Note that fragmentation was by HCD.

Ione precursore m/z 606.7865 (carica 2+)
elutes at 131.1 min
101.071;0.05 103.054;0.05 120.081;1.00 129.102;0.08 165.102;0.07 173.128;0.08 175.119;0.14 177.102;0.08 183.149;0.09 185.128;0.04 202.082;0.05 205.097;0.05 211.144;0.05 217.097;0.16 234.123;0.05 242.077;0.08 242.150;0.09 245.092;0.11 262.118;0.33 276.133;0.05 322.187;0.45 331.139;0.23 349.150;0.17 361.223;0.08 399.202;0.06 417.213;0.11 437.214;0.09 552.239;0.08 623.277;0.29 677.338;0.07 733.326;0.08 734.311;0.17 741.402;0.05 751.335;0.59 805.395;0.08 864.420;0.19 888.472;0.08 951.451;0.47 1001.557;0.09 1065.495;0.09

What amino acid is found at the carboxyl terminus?
Residue: arginine (R).

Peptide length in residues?
10 amino acid residues.

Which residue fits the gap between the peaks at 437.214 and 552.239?
A gap of 115.025 fits aspartate (D), residue mass 115.027.

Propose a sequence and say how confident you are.
FNSIQADDFR, 0.99

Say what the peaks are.
101.071 -> Q immonium, 120.081 -> F immonium, 175.119 -> y1, 202.082 -> int(NS), 234.123 -> a2, 242.150 -> int(IQ), 245.092 -> b2-NH3, 262.118 -> b2, 322.187 -> y2, 331.139 -> b3-H2O, 349.150 -> b3, 437.214 -> y3, 552.239 -> y4, 623.277 -> y5, 733.326 -> y6-H2O, 734.311 -> y6-NH3, 751.335 -> y6, 864.420 -> y7, 951.451 -> y8, 1065.495 -> y9

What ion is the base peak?
Ion F immonium is the peak at m/z 120.081: the immonium ion of phenylalanine.

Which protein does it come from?
Mucin-5AC (MUC5AC, P98088), residues 574 to 583.

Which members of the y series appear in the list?
y1, y2, y3, y4, y5, y6, y7, y8 and y9.

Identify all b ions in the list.
b2 and b3.